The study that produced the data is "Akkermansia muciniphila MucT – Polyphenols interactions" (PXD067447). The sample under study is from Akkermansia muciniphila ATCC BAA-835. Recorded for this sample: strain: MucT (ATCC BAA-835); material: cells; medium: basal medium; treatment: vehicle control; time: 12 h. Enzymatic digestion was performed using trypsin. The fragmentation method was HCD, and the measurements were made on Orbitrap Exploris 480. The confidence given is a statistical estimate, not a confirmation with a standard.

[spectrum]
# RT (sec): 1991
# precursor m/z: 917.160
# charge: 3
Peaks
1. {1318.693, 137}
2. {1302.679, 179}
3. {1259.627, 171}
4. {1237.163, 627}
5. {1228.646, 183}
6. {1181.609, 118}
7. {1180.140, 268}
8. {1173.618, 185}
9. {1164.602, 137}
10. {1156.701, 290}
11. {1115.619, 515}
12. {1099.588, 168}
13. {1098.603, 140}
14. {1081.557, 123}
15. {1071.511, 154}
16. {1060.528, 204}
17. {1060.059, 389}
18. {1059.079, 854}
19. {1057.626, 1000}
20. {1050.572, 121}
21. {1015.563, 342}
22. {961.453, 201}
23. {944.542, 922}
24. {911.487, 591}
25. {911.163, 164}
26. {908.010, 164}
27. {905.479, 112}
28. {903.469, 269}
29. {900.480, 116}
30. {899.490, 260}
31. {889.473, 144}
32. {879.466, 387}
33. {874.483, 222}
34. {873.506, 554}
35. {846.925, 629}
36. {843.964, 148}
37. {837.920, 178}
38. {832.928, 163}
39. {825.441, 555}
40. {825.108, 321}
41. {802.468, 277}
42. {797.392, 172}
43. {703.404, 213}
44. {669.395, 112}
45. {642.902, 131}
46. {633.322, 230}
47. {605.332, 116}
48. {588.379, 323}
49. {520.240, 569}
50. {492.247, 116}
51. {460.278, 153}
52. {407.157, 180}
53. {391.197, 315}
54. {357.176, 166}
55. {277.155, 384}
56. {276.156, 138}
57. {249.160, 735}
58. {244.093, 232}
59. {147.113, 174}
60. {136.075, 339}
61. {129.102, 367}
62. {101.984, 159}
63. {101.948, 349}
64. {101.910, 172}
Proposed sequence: IYNELSSQKTGEDKVIAAVDKALEK
P(correct): 99%
Molecular formula: C120H201N31O42
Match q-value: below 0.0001
From protein: Uncharacterized protein (Amuc_0126, B2ULS6)
Taxon: Akkermansia muciniphila
Measured neutral mass: 2748.458 Da
Residues whose order the peaks leave open: S7-Q8, G11-D13, A22-L23
Fragment ions:
y1+	147.113
y2+	276.156
y4+	460.278
y5+	588.379
y6+	703.404
y7+	802.468
y8+	873.506
y9+	944.542
y10+	1057.626
y11+	1156.701
y12++	642.902
y16++	843.964
y17++	908.010
y19++	1015.563
y20++	1059.079
y21++	1115.619
y22++	1180.140
y23++	1237.163
y23+++	825.108
y24++	1318.693
y24+++	879.466
b2+	277.155
b3+	391.197
b4+	520.240
b5+	633.322
b10+	1164.602
b14++	797.392
b15++	846.925
b16++	903.469
b20++	1081.557
y1-H2O+	129.102
y20-NH3++	1050.572
b15-H2O++	837.920
b23-H2O++	1228.646
a2+	249.160
a4+	492.247
a5+	605.332
prec-H2O+++	911.163
prec-NH3+++	911.487
int NE	244.093
int NEL	357.176
int YNE	407.157
imm Y	136.075
y23+++ 13C	825.441